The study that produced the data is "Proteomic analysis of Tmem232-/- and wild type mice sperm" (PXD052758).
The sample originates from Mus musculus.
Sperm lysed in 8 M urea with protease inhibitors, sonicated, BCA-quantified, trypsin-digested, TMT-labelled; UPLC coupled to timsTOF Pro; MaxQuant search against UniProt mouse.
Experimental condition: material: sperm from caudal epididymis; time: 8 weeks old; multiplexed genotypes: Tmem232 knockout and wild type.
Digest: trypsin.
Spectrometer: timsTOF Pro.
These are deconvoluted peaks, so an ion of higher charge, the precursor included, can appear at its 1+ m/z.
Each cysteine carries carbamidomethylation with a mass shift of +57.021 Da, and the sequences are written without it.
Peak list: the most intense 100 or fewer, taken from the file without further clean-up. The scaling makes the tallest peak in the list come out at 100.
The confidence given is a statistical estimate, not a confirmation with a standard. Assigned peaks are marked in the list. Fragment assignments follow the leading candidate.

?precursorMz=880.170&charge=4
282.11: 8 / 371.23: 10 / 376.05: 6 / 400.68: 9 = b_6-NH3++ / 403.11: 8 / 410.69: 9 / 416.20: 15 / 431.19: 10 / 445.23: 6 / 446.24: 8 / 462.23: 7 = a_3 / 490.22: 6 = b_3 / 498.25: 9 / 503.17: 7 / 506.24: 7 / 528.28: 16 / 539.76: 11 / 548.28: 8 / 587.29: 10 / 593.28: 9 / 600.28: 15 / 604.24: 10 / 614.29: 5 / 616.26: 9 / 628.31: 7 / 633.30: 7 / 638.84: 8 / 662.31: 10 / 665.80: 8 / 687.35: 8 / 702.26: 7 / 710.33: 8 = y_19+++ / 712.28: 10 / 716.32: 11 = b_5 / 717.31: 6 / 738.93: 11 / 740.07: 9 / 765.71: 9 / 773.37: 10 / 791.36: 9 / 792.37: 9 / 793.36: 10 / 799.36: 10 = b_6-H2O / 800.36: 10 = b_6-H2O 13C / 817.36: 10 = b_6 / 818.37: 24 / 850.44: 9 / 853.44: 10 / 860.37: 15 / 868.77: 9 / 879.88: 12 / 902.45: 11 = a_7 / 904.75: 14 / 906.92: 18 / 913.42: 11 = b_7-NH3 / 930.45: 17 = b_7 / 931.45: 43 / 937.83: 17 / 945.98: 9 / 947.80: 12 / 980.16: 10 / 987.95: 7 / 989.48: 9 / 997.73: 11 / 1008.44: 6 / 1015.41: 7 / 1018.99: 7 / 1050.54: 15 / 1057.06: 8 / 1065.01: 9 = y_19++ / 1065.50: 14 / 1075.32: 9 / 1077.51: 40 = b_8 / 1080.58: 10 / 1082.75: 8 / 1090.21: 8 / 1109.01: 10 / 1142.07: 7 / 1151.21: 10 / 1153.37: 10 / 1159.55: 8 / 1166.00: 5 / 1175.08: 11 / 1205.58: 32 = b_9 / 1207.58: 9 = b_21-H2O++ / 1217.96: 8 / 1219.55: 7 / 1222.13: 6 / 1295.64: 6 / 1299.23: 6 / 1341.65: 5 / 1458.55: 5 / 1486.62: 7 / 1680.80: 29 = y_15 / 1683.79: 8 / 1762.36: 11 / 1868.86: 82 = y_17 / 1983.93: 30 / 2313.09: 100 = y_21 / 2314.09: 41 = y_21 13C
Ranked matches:
1. (+26)-FRCPETLFQPSFIGMESAGIHETTYNSIMK (30%)
2. other (70%)
Precursor neutral mass: 3516.651 Da